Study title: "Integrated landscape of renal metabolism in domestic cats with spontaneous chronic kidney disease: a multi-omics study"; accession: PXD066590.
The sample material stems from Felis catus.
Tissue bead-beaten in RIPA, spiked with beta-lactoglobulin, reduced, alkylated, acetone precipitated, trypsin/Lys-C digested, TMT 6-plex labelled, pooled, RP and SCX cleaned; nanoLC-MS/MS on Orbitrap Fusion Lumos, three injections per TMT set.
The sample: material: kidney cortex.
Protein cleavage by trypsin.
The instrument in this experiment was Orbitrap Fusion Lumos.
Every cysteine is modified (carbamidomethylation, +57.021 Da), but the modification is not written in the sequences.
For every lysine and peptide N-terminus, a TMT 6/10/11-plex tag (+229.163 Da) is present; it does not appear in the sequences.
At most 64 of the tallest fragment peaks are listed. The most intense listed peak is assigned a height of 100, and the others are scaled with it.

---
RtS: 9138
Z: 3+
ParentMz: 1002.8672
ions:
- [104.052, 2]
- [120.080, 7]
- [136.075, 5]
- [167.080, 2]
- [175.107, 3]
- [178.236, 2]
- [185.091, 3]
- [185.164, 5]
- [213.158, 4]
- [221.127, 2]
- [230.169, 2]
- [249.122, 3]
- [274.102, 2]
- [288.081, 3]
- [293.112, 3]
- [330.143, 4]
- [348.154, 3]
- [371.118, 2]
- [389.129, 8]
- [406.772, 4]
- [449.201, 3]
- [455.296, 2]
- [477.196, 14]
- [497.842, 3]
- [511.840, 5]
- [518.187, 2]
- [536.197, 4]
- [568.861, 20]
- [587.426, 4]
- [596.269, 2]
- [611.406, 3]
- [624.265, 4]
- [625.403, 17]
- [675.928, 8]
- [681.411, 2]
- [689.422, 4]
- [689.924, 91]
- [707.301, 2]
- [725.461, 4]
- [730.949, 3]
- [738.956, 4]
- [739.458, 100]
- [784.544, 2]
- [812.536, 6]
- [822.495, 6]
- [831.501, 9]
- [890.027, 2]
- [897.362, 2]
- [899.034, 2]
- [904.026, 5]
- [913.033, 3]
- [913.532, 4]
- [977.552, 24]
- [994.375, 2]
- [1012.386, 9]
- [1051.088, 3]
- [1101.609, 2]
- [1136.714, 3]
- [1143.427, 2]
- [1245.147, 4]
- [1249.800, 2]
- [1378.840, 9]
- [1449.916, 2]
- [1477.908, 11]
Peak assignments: 739.46 b10++, 689.92 b9++, 977.55 b14++, 568.86 b7++, 625.40 b8++, 477.20 internal PSYE, 1477.91 b10, 831.50 b12++, 1378.84 b9, 389.13 internal TGDD, 120.08 Imm-F, 812.54 b4, 822.50 b12-H2O++, 511.84 b6++, 904.03 b13-H2O++, 136.08 Imm-Y, 185.16 internal VI-CO, 1245.15 b19++, 913.53 b13++ isotope, 406.77 b4++, 624.27 internal PSYEF, 213.16 internal VI, 587.43 b1, 330.14 internal PSY-H2O, 1051.09 b15++, 913.03 b13++, 348.15 internal PSY, 1136.71 b7, 730.95 b10-NH3++, 185.09 internal PS, 175.11 y2, 288.08 internal GDD, 249.12 internal FT, 293.11 internal YE, 1101.61 b16++, 681.41 b9-NH3++, 104.05 Imm-M, 274.10 internal TGD, 1249.80 b8, 1449.92 a10, 784.54 a4, 167.08 internal PS-H2O, 455.30 b5++, 230.17 whole tag, 221.13 internal FT-CO
First choice: KGPAPLNLEVPSYEFTGDDMVIVG - secure
Formula: C131[13C]8H218N28[15N]2O41S
Calculated monoisotopic mass: 3005.5826 Da
Precursor error: -0.9 ppm
Intensity explained: 87%
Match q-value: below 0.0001
Source protein: Cytochrome b-c1 complex subunit Rieske, mitochondrial (UQCRFS1, A0ABI7W692)
Position in protein: 251-274
Neutral mass: 3005.580 Da
Residues the ladder does not order: G2-A4, P11-S12, G17-D19, M20-I22, V23-G24